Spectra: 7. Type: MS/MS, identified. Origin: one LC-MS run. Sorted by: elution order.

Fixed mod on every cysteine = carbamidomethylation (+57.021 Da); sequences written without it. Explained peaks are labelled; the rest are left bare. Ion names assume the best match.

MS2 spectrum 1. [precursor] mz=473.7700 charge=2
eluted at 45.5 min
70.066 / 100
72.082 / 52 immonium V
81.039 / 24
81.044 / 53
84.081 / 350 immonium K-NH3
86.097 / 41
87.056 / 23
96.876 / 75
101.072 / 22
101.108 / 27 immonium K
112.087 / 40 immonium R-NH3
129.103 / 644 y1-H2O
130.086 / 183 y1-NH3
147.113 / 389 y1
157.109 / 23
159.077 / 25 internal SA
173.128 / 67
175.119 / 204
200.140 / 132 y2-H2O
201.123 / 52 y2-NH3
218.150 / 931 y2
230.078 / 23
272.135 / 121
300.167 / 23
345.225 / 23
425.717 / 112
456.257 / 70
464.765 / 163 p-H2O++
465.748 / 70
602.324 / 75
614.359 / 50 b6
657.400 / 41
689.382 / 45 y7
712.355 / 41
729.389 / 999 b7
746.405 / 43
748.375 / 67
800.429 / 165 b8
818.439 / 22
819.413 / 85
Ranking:
#1 RTVVSADAK (confidence 98%)

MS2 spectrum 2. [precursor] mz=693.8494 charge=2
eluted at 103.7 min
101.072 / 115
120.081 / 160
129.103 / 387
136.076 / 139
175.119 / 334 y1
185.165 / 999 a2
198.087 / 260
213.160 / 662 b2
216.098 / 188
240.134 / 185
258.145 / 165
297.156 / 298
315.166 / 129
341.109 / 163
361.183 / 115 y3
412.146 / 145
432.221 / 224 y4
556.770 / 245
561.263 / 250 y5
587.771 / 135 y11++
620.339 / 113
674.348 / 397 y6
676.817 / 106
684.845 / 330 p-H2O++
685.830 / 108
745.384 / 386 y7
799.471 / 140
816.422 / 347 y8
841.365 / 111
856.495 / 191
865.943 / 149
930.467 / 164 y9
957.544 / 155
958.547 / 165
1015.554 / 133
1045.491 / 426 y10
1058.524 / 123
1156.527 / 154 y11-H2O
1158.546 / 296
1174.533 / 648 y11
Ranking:
#1 LVEN[Deamidated]NAALEAADR (confidence 99%)

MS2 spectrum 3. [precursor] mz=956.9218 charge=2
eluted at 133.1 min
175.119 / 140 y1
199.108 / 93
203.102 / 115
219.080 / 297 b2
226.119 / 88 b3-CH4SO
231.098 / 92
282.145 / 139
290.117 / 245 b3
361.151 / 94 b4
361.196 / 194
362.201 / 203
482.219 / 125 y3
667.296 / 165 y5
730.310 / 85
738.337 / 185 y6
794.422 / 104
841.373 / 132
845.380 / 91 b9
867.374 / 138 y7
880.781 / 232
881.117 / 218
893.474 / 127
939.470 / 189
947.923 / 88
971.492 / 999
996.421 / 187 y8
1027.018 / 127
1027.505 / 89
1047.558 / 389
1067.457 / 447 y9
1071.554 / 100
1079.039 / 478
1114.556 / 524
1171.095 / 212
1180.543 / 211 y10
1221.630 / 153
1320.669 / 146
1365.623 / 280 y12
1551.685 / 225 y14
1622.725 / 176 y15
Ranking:
#1 M[Oxidation]AAAGEGQIAEEAGQFCR with an M+1 precursor (confidence 99%)

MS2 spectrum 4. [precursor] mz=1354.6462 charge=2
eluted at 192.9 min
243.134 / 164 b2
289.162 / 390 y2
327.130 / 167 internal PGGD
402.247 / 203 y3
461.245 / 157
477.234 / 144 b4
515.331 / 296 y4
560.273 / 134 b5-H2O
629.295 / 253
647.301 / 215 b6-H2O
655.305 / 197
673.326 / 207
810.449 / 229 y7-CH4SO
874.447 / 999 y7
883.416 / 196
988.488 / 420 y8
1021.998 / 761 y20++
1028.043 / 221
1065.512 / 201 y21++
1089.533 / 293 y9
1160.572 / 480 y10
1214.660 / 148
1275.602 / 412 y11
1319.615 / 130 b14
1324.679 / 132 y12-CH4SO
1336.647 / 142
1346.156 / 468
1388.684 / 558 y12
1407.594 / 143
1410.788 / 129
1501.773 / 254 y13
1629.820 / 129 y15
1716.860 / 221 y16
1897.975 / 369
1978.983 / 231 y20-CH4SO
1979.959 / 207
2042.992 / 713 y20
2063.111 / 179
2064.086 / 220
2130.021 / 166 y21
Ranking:
#1 EIFSTSPGGDSGAILDATNPM[Oxidation]DLINR with an M+1 precursor (confidence 95%)

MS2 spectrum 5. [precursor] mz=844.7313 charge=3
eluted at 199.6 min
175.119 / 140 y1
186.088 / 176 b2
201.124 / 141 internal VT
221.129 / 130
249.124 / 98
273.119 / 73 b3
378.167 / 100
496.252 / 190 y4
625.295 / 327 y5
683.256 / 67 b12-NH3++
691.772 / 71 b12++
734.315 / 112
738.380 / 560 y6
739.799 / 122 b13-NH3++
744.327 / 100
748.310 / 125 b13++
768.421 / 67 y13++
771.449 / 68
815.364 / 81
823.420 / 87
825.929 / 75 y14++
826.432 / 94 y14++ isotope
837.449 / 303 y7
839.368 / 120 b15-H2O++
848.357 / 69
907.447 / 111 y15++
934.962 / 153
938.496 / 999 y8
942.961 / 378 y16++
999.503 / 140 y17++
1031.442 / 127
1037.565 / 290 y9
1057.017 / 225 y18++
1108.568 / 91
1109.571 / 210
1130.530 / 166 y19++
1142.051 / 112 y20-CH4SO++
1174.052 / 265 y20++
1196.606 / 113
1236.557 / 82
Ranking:
#1 ANSM[Oxidation]DIAM[Dioxidation]DRDNLVTVIESAYR (confidence 90%)

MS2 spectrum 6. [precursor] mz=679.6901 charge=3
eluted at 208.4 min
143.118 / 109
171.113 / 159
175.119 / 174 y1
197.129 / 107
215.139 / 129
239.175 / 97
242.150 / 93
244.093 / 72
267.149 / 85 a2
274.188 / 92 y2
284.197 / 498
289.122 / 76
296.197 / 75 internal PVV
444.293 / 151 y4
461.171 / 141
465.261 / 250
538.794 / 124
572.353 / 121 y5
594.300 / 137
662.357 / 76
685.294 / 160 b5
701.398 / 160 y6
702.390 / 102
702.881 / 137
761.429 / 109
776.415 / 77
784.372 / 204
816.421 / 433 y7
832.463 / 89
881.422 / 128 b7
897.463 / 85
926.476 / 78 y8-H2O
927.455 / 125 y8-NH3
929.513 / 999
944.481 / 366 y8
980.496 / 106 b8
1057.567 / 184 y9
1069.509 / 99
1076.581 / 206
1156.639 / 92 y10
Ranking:
#1 FFENFPVVLQDEQGIVR (confidence 99%)

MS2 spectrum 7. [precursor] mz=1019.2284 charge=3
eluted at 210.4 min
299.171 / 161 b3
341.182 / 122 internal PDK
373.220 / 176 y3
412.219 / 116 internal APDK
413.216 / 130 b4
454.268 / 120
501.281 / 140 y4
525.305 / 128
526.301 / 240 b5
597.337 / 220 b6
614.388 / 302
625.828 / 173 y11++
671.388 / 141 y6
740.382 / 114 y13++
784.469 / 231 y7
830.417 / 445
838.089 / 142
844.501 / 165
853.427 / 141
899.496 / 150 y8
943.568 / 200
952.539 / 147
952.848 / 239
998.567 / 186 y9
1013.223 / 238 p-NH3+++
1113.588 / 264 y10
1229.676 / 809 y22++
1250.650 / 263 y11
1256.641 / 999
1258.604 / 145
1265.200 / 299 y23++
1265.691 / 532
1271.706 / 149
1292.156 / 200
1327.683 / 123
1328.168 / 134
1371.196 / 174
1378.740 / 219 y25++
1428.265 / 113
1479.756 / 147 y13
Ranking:
#1 AQVNLAPDKELLGLLTQHDVDIAVQPTR with an M+1 precursor (confidence 99%)

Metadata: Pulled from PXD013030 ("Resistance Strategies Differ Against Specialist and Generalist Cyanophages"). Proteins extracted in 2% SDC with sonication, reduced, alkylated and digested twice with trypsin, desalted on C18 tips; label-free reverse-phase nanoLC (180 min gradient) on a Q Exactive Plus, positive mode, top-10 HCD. Recorded for this sample: organism: Synechococcus; treatment: cyanophage infection. The proteins underwent trypsin digestion. The fragments were produced by HCD.